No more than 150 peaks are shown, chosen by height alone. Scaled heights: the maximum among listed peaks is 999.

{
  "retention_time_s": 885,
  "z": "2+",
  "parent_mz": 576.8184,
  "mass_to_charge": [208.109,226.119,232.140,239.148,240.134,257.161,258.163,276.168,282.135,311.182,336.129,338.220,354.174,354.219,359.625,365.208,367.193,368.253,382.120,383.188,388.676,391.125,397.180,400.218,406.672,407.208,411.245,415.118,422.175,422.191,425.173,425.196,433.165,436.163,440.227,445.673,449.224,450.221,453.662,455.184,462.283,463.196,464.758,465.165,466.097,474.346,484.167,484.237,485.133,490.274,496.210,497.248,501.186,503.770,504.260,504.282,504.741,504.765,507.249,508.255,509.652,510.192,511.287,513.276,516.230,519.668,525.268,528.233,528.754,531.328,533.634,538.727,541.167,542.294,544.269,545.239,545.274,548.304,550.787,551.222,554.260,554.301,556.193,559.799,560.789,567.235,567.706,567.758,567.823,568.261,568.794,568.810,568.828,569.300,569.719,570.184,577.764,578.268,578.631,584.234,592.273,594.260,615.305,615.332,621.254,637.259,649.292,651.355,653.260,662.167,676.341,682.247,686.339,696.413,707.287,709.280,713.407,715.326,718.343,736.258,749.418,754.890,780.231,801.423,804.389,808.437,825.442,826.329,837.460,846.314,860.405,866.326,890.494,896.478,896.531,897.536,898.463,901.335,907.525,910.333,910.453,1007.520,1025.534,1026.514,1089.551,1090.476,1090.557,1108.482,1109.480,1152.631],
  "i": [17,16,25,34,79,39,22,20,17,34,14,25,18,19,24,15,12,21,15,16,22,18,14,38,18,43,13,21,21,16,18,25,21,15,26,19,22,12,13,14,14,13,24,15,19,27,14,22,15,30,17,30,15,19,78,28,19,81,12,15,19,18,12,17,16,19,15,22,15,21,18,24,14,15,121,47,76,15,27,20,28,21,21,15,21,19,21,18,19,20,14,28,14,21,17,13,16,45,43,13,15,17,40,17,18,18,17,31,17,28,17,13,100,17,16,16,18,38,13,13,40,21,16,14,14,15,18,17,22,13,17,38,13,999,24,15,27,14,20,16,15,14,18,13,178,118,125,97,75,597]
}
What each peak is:
y2 276.17
y3 407.21
y4 544.27
y5 615.31
y6 686.34
y7²⁺ 400.22
y8 896.48
b2 257.16
b3 354.22
y8-NH3²⁺ 440.23
y9-NH3 1007.52
y9-H2O²⁺ 503.77
y9-NH3²⁺ 504.26
b2-H2O 239.15
b2-NH3 240.13
b7-NH3²⁺ 365.21
precursor-H2O²⁺ 567.82
precursor 1152.63
y9-NH3²⁺ iso1 504.77
y4 iso1 545.27
Plausible peptides:
1. KQPLAAHMTR | firm, 99%
Modifications: none
Chemical formula: C49H85N17O13S
Error: -1.0 ppm
Cleavages seen: 7 of 9
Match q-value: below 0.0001
Taxon: Caulobacter vibrioides
Observed mass: 1151.622 Da
Residues whose order the peaks leave open: K1-Q2, T9-R10

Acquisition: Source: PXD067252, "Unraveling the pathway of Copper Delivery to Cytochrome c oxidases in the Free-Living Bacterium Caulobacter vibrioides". The sample material stems from Caulobacter vibrioides NA1000. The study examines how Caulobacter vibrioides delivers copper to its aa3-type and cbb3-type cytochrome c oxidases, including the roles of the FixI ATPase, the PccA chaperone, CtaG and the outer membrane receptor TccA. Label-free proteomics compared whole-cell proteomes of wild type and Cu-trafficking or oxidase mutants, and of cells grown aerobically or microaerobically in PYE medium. Experimental condition: strain: NA1000; material: whole cells. Digestion was done with trypsin. The experiment used timsTOF Pro as its mass spectrometer.